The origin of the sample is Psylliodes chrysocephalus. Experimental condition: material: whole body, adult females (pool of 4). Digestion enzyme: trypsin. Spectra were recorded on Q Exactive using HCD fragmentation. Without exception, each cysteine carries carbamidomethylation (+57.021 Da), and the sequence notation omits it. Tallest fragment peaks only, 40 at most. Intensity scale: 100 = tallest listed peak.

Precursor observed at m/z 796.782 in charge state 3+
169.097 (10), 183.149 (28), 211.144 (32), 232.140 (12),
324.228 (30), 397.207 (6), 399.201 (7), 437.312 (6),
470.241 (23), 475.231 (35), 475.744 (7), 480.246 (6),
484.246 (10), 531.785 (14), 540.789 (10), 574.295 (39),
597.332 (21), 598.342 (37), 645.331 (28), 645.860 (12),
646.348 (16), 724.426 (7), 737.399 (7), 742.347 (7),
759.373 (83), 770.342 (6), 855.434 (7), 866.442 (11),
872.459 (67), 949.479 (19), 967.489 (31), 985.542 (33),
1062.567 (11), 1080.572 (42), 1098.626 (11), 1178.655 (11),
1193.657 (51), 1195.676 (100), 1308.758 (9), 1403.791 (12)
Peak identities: 169.097: b2, 183.149: int LP-CO, 211.144: int LP, 232.140: y2, 324.228: int ILP, 397.207: int PGLE, 399.201: int PPGF, 437.312: int ILPL, 470.241: b5, 475.231: y4, 574.295: y5, 598.342: y11²⁺, 645.331: y6, 737.399: b8, 742.347: y7-NH3, 759.373: y7, 855.434: y8-NH3, 866.442: b9, 872.459: y8, 949.479: b10-H2O, 967.489: b10, 985.542: y9, 1062.567: b11-H2O, 1080.572: b11, 1098.626: y10, 1178.655: y11-NH3, 1193.657: b12, 1195.676: y11, 1308.758: y12, 1403.791: b14
Possible sequences:
  APPGFPGLETILPLLLNAVNEGR (0.98)
PTMs: none | Formula: C110H178N28O31 | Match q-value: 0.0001 | Order taken from the database: A1-P2, P3-F5, P6-L8, N20-E21, G22-R23